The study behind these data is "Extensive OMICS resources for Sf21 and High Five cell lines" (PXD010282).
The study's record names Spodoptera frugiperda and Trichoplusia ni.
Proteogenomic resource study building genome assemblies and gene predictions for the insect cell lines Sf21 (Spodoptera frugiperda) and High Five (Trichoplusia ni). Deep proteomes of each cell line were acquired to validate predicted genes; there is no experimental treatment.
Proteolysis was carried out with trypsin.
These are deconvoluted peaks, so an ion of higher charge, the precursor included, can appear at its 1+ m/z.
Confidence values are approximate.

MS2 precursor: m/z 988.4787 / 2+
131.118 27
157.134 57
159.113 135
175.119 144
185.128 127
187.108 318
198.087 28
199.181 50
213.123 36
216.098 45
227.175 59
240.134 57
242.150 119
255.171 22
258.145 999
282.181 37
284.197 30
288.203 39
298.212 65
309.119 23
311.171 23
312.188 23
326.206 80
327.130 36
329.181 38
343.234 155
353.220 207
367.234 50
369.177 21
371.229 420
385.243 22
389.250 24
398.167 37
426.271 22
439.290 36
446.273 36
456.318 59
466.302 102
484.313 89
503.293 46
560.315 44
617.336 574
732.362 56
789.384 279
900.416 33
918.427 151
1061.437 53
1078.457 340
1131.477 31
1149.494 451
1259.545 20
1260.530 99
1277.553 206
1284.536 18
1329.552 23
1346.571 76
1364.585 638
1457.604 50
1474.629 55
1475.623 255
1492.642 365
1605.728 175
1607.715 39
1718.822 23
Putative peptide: SVALLQSQAC[+57.0215]EGDGGGGTLR
Assignment confidence: 99%
Modifications: carbamidomethylation on C10
Elemental formula: C79H134N26O31S
Theoretical neutral mass: 1974.9429 Da
Share of listed intensity explained: 93%
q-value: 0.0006
Neutral mass: 1974.943 Da
What each peak is: 157.13 [int. AL-28], 159.11 [a2], 175.12 [y1], 185.13 [int. AL], 187.11 [b2], 198.09 [int. QS-18], 199.18 [int. LL-28], 216.10 [int. QS], 227.18 [int. LL], 240.13 [b3-18], 242.15 [int. LQ], 258.15 [b3], 284.20 [int. VAL], 288.20 [y2], 298.21 [int. ALL], 311.17 [int. LQS-18], 329.18 [int. LQS], 343.23 [a4], 353.22 [b4-18], 371.23 [b4], 389.25 [y3], 426.27 [int. ALLQ], 446.27 [y4], 456.32 [a5], 466.30 [b5-18], 484.31 [b5], 503.29 [y5], 560.32 [y6], 617.34 [y7], 732.36 [y8], 789.38 [y9], 900.42 [y10-18], 918.43 [y10], 1061.44 [y11-17], 1078.46 [y11], 1131.48 [y12-18], 1149.49 [y12], 1259.55 [y13-18], 1260.53 [y13-17], 1277.55 [y13], 1346.57 [y14-18], 1364.59 [y14], 1474.63 [y15-18], 1475.62 [y15-17], 1492.64 [y15], 1605.73 [y16], 1718.82 [y17]